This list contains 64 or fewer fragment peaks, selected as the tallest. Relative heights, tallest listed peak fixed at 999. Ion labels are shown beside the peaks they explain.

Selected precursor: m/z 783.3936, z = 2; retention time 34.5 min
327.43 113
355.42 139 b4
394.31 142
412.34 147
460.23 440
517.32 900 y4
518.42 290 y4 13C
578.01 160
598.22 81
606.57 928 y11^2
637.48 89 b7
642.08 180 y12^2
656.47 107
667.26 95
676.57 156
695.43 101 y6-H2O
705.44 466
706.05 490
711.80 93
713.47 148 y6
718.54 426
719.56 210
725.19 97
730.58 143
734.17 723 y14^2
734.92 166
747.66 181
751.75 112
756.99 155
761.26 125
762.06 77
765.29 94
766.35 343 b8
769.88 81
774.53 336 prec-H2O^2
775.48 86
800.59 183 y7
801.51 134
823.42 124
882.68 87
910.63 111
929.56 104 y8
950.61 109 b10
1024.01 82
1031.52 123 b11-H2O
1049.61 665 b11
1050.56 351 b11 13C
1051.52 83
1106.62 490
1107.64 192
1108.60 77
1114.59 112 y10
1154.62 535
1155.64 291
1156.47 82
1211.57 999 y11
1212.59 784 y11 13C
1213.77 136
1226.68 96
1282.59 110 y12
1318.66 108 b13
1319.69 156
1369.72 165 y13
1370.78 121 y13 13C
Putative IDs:
* VPSAPGQESPVPD(+57.02)TK (70%)
* something unlisted (30%)

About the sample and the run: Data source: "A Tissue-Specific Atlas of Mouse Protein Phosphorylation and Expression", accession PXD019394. Sampled organism(s): Mus musculus. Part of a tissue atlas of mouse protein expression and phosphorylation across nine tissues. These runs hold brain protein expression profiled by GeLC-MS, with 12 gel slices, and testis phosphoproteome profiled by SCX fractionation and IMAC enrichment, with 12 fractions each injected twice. Sample details: run type: fraction series; material: brain; extract: whole proteome, in-gel tryptic digest; fraction: 1. enzyme=trypsin. Spectra were acquired by CID fragmentation; the instrument was LTQ Orbitrap. Fragments were measured at unit resolution, so match them within 0.5 m/z.